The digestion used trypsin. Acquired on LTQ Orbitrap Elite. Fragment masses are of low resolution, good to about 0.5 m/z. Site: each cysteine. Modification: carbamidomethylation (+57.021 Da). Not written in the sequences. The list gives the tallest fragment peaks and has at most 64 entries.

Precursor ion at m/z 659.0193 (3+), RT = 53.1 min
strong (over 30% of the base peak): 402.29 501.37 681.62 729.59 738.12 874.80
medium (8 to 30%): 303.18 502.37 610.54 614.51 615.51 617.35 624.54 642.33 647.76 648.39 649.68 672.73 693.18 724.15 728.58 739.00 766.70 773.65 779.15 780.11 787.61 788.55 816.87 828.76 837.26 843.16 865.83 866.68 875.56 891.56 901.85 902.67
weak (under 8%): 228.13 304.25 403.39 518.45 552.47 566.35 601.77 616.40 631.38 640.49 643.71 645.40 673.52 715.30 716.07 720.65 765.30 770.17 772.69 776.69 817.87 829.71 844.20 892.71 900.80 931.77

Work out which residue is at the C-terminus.
Arginine (R)

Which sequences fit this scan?
LNDTFSHVGLYNIVVGAR
Probability correct: 99%

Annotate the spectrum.
501.37: y5 | 738.12: b13²⁺ | 874.80: y16²⁺ | 402.29: y4 | 681.62: b12²⁺ | 787.61: b14²⁺ | 502.37: y5 13C | 728.58: y7 | 614.51: y6 | 624.54: b11²⁺ | 303.18: y3 | 837.26: b15²⁺ | 693.18: y13²⁺ | 766.70: y14²⁺ | 649.68: y12²⁺ | 816.87: y15²⁺ | 891.56: y8 | 403.39: y4 13C | 931.77: y17²⁺ | 892.71: y8 13C

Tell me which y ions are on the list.
y3, y4, y5, y6, y7, y8, y12, y13, y14, y15, y16 and y17.

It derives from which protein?
Uncharacterized protein (Tb04.1D20.370, Q57Y20), residues 763 to 780 (shared; other genes: 1).

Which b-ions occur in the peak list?
b11, b12, b13, b14 and b15.

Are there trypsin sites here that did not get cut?
None.